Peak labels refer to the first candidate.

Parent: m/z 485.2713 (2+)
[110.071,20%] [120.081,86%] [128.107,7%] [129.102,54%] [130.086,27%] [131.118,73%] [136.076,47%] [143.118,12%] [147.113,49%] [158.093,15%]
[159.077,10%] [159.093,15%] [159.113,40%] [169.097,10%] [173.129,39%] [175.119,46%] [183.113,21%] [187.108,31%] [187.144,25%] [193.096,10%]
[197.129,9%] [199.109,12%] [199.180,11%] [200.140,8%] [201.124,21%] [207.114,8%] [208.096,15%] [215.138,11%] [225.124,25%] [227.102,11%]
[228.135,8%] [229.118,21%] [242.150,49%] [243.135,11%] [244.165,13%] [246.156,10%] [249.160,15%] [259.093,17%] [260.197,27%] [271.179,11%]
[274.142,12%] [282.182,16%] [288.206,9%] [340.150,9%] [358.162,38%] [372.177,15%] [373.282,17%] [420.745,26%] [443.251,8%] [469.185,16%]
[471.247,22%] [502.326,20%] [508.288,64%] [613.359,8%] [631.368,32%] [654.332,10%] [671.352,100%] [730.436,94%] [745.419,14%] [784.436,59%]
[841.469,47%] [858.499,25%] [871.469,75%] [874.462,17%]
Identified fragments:
- 129.10: y1-H2O
- 130.09: y1-NH3
- 147.11: y1
- 197.13: a2
- 207.11: b2-H2O
- 208.10: b2-NH3
- 225.12: b2
- 420.75: y7-H2O^2+
- 502.33: y4
- 613.36: y5-H2O
- 631.37: y5
- 745.42: y6
- 841.47: y7-NH3
- 858.50: y7
Call: [Gln->pyro-Glu]-QLNENLKK (confidence 98%)
Mods: cyclisation to pyroglutamate on the N-terminus

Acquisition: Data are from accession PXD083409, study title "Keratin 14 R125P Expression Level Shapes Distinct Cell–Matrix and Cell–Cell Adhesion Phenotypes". The origin of the sample is Homo sapiens. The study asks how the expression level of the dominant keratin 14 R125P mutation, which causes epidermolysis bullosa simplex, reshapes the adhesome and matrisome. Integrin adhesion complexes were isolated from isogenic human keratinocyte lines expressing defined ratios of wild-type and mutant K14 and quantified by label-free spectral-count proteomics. Conditions of this sample: material: integrin adhesion complexes from keratinocytes; time: 72 h culture; extract: DTBP-crosslinked integrin adhesion complex isolation, in-gel trypsin digestion. Digest: trypsin. Acquired on Q Exactive HF.